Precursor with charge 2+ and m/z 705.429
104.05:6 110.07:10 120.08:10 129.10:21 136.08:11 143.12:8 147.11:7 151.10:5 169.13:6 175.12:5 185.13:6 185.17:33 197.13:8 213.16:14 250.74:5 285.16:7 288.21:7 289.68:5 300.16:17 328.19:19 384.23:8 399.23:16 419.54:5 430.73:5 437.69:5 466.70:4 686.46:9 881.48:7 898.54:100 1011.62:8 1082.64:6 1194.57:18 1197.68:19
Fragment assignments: [(175.12, "y1 +R"), (288.21, "y2 +L"), (686.46, "y6"), (898.54, "y8 +PD"), (1011.62, "y9 +L"), (1197.68, "y11 +DA"), (213.16, "b2 +VL"), (328.19, "b3 +D"), (399.23, "b4 +A"), (185.17, "a2"), (185.13, "int. AL"), (300.16, "int. LDA")]
Candidate peptides:
#1 VLDALPDALTILR, probability 0.99
Modifications: none
Formula: C64H112N16O19
Bonds covered: 7 of 12
Order not shown by the fragments: V1-L2, P6-D7, A8-I11

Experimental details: Recorded for this sample: material: cells; genotype: wild type; treatment: electron donor: methanol; dose: 20 mM; medium: sulfate basal medium with cobalt and vitamin B12; time: mid-exponential phase. enzyme=trypsin. Spectra from Orbitrap Exploris 480, fragmentation method HCD.